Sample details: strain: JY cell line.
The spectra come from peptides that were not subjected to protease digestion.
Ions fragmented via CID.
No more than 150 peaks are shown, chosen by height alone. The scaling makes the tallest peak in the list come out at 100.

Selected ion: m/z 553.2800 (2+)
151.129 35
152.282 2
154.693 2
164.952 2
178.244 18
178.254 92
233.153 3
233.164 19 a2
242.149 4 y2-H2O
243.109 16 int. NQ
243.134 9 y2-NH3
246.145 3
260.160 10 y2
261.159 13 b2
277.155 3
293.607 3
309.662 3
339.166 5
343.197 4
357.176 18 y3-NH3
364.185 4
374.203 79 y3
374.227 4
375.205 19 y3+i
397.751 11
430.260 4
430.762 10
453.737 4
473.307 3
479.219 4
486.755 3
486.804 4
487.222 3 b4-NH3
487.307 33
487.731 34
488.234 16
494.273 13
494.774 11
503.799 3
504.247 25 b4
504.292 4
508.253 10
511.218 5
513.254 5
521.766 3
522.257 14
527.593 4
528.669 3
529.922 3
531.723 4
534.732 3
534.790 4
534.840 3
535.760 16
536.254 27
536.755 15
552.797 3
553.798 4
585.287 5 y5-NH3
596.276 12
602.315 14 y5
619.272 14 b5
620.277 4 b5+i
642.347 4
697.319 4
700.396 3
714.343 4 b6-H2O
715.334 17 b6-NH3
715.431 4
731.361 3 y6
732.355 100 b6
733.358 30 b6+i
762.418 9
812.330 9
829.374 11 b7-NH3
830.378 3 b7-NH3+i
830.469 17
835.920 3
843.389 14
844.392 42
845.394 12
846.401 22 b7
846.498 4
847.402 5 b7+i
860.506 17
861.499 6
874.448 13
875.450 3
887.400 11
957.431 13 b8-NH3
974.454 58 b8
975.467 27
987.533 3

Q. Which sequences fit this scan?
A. FLNEDLNQL - 0.99

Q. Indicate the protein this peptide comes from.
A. Nucleolar complex protein 3 homolog (NOC3L, Q8WTT2), residues 767 to 775.

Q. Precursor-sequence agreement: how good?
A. +0.3 ppm, based on a calculated m/z of 553.2798.

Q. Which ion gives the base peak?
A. The ion at m/z 732.355 is b6, corresponding to the first 6 residues (FLNEDL), charge 1+.